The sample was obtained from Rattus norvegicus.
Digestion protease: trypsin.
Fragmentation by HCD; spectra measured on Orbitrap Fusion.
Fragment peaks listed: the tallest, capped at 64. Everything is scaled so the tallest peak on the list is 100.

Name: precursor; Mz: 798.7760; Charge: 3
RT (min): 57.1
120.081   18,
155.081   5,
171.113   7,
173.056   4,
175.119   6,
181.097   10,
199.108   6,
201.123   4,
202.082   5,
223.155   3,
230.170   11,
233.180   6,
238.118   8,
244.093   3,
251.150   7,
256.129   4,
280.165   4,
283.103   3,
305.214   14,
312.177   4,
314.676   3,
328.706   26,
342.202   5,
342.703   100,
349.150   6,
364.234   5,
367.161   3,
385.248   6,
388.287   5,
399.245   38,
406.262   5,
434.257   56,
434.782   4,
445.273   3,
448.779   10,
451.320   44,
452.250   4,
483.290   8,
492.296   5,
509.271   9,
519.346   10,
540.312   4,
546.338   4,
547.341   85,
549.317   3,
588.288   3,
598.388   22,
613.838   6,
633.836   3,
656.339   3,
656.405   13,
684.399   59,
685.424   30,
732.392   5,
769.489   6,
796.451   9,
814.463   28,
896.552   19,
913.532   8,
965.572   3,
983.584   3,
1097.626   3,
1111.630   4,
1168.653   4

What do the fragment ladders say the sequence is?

Precursor m/z 798.7760 at 3+ works out to 2393.306 Da neutral mass.

y series, read from the C-terminus, starting from water plus a proton (19.018):
y1 451.320: +432.302 = K(+304.21)
y2 598.388: +147.068 = F
y3 685.424: +87.036 = S
y4 814.463: +129.039 = E
y5 913.532: +99.069 = V
y7 1111.630: +198.098 = a gap, perhaps P + T
y8 1168.653: +57.023 = G
The gap from the last y ion to the whole peptide (MH+) is 1225.66, which corresponds to a gap, left open

b ladder, starting at 1.007 for a proton, read from the N-terminus:
b1 434.257: +433.250 = E with the terminal +304.21
b2 547.341: +113.084 = L/I
b3 684.399: +137.058 = H
b5 896.552: +212.153 = a gap, perhaps L/I + V
b6 983.584: +87.032 = S
b7 1097.626: +114.042 = N

Given the precursor mass, the b ion at 1097.626 and the y ion at 1168.653 break bonds that are 129.04 apart: E

Partial sequence: [+304.2071]-ELH[gap 212.153]SNEG[gap 198.098]VESFK[+304.2071]. Any L could be I.

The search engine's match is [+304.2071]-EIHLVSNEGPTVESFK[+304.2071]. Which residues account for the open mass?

The gap of 212.153 is LV, calculated 212.152.
The gap of 198.098 is PT, calculated 198.100.
Calculated mass 2393.309 Da; observed 2393.306 Da.

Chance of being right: 0.99
Fragment assignments: 120.081 -> imm F; 155.081 -> int. GP; 171.113 -> int. PT-CO; 181.097 -> int. PT-H2O; 199.108 -> int. PT; 201.123 -> int. TV; 202.082 -> int. SN; 223.155 -> int. IH-CO; 238.118 -> int. GPT-H2O; 244.093 -> int. NE; 251.150 -> int. IH; 256.129 -> int. GPT; 305.214 -> tag ion; 342.703 -> b3 2+; 364.234 -> int. IHL; 399.245 -> b4 2+; 406.262 -> a1; 434.257 -> b1; 448.779 -> b5 2+; 451.320 -> y1; 483.290 -> b6-H2O 2+; 492.296 -> b6 2+; 519.346 -> a2; 540.312 -> b7-H2O 2+; 547.341 -> b2; 549.317 -> b7 2+; 598.388 -> y2; 613.838 -> b8 2+; 633.836 -> b9-NH3 2+; 656.405 -> a3; 684.399 -> b3; 685.424 -> y3; 732.392 -> b11-H2O 2+; 796.451 -> y4-H2O; 814.463 -> y4; 896.552 -> b5; 913.532 -> y5; 965.572 -> b6-H2O; 983.584 -> b6; 1097.626 -> b7; 1111.630 -> y7; 1168.653 -> y8